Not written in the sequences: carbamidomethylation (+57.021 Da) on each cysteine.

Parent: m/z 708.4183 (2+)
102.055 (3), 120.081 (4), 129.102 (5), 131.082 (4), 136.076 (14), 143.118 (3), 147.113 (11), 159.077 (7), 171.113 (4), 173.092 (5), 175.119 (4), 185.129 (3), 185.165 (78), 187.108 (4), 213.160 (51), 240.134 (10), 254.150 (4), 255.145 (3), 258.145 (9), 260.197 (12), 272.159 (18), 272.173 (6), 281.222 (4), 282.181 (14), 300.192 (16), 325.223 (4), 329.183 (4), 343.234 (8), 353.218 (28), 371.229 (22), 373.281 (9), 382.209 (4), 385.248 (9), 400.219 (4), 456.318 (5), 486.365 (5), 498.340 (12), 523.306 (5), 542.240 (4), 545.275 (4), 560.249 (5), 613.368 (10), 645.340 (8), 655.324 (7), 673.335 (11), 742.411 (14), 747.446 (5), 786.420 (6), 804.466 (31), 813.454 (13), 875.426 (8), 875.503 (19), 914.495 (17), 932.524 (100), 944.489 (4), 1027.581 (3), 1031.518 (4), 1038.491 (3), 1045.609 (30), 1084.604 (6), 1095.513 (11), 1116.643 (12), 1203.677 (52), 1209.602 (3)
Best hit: IVSALGAGCTLILK (confidence 0.99)
Calculated monoisotopic mass: 1414.8218 Da
Precursor error: +0.2 ppm
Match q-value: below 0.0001
Protein match: NAD-dependent succinate-semialdehyde dehydrogenase (gabD4, Q0JZI5)
Position in protein: 161-174
Precursor neutral mass: 1414.822 Da
Order not shown by the fragments: I1-V2, C9-T10
Ion assignments: 129.102: y1-H2O, 131.082: internal SA-CO, 143.118: internal LG-CO, 147.113: y1, 159.077: internal SA, 171.113: internal LG, 185.129: internal AL, 185.165: a2, 187.108: internal VS, 213.160: b2, 240.134: internal VSA-H2O, 254.150: internal SAL-H2O, 258.145: internal VSA, 260.197: y2, 272.159: internal SAL, 282.181: b3-H2O, 300.192: b3, 329.183: internal SALG, 343.234: a4, 353.218: b4-H2O, 371.229: b4, 373.281: y3, 486.365: y4, 523.306: y10²⁺, 747.446: y6, 804.466: y7, 875.503: y8, 932.524: y9, 1045.609: y10, 1116.643: y11, 1203.677: y12
Probably co-isolated: IRDLM[Oxidation]TEYGLTAEDILPR, charge 3, m/z 708.03; its peaks: 175.119: y1, 272.173: y2, 498.340: y4, 613.368: y5, 645.340: b5, 742.411: y6, 875.426: b7, 914.495: y8, 1027.581: y9, 1038.491: b8, 1084.604: y10, 1095.513: b9

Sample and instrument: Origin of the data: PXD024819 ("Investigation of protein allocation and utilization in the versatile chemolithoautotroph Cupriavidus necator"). The sample derives from Cupriavidus necator H16. Sample conditions: strain: H16 (DSM 428); genome: GCA_000009285.2; material: whole cells; setting: chemostat steady state; medium: minimal medium, ammonium limitation (fructose carbon source); dilution rate: 0.25 per hour. For digestion, trypsin was used. The spectra come from Q Exactive HF, and fragmentation was by HCD.